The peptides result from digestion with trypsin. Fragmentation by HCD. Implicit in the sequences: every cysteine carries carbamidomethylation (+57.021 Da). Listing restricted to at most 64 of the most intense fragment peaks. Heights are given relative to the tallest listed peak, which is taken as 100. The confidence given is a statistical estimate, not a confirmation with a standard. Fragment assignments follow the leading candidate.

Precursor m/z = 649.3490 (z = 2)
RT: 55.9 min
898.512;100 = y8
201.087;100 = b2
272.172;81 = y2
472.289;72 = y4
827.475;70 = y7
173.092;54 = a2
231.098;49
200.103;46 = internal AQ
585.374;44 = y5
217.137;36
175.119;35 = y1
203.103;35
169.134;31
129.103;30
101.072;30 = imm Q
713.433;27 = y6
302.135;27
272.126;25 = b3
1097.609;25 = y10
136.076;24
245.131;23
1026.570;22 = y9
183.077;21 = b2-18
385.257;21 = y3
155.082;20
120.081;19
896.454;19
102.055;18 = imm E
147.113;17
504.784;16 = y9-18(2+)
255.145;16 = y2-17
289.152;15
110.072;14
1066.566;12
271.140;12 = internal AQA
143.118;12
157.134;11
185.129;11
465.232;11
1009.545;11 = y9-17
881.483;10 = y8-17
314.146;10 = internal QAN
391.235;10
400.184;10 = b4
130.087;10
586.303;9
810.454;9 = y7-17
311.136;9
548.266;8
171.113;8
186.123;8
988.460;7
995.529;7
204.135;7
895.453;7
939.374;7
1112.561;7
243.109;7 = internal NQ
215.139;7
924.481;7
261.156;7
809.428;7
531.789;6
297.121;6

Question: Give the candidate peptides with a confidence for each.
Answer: {"AEAQANQISLPR": "99%"}

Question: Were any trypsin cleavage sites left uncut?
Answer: The peptide contains none.